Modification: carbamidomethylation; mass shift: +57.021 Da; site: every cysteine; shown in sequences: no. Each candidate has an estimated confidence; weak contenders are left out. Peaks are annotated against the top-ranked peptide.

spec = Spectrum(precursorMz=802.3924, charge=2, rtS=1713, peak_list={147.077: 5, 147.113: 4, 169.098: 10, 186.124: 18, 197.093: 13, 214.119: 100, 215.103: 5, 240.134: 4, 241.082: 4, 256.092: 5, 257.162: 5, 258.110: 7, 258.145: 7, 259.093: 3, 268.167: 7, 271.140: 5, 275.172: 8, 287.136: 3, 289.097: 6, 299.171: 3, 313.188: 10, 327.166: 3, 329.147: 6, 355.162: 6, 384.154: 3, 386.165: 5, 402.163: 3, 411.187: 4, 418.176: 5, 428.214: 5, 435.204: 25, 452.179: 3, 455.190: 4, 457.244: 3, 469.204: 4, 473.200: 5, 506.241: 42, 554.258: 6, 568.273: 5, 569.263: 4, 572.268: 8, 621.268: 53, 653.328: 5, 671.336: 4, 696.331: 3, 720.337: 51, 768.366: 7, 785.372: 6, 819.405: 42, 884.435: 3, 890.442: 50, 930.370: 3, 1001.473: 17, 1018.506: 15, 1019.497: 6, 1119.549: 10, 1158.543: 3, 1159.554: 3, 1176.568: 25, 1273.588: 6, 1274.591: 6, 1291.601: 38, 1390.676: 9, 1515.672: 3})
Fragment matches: 214.119 = b2 | 621.268 = y5 | 720.337 = y6 | 890.442 = y8 | 819.405 = y7 | 506.241 = y4 | 1291.601 = y12 | 1176.568 = y11 | 435.204 = y3 | 186.124 = a2 | 1001.473 = y9-NH3 | 1018.506 = y9 | 197.093 = b2-NH3 | 313.188 = b3 | 1119.549 = y10 | 1390.676 = y13 | 275.172 = y2 | 258.145 = y2-NH3 | 1274.591 = y12-H2O iso1 | 329.147 = internal NVD | 289.097 = internal CQ | 1273.588 = y12-H2O | 428.214 = b4 | 215.103 = internal VD | 418.176 = y3-NH3 | 568.273 = b6-H2O | 386.165 = internal NVDG | 257.162 = y2-H2O | 569.263 = b6-NH3 | 147.113 = y1 | 411.187 = b4-NH3 | 402.163 = internal DGTQ | 299.171 = internal QAV | 1159.554 = y11-NH3 | 696.331 = b7-H2O | 287.136 = internal GTQ
Likeliest peptide: VNVDGTQAVVDACQK
P(correct): 0.99
PTMs: only the fixed ones | Elemental formula: C65H110N20O25S | Monoisotopic mass: 1602.7672 Da | Matched intensity: 82% | Source protein: Sterol-4-alpha-carboxylate 3-dehydrogenase ERG26, decarboxylating (FUG_LOCUS257675, A0A4U9EP75) | Position in protein: 144-158 | Measured neutral mass: 1602.770 Da | Stretches of unproven order: V1-N2

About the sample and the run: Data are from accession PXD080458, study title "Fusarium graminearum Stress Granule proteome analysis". Material from Fusarium graminearum was analysed. Experimental condition: extract: stress granule-enriched fraction. The peptides result from digestion with trypsin. Instrument: Q Exactive.